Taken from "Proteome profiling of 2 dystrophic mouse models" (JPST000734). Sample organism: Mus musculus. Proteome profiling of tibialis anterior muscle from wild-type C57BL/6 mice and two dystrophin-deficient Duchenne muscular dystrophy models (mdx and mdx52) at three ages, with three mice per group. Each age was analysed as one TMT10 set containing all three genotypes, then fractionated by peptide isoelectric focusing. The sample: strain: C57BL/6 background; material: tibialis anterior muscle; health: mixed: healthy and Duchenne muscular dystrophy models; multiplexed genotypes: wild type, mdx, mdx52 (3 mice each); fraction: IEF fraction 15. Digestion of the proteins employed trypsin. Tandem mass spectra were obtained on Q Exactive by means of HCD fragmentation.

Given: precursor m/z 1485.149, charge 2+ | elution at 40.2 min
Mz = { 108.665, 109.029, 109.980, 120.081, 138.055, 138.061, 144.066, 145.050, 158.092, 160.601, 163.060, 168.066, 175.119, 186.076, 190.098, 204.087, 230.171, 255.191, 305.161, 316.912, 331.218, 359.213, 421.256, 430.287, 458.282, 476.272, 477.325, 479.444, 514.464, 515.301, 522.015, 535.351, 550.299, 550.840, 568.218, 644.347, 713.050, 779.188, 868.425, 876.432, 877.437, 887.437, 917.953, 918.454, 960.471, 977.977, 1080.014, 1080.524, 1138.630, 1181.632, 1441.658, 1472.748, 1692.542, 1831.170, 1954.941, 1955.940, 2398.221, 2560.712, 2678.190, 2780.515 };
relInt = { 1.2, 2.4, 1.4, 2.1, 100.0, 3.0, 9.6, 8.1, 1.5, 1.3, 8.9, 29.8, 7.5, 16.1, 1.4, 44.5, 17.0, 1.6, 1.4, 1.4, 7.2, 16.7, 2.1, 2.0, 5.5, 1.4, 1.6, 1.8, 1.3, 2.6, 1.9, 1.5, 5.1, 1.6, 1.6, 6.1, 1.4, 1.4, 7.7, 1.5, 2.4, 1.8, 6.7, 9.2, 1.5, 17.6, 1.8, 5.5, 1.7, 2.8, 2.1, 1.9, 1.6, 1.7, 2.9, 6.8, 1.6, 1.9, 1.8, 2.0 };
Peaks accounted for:
175.12,y1
421.26,y3
550.30,y4
359.21,b1
458.28,b2
515.30,b3
644.35,b4
887.44,b6
158.09,y1-NH3
305.16,y2-NH3
331.22,a1
430.29,a2
138.06,HexNAc fragment
144.07,HexNAc fragment
168.07,HexNAc-2H2O
186.08,HexNAc-H2O
204.09,HexNAc
876.43,Y0 2+
977.98,Y1 2+
1954.94,Y1
120.08,imm F
230.17,tag ion
1955.94,Y1 iso1
Candidates:
  [TMT6plex]-EVGEEN[Glycan:HexNAc2Hex5]VSEEVFR as its M+1 isotope - 90%
Monoisotopic mass: 2967.2805 Da | Share of listed intensity explained: 75% | Bond coverage: 8 of 12 | Protein match: Histidine-rich calcium-binding protein (Hrc, Q9WVE4) | Location: 97-109 | Neutral mass: 2968.283 Da (M+1 peak)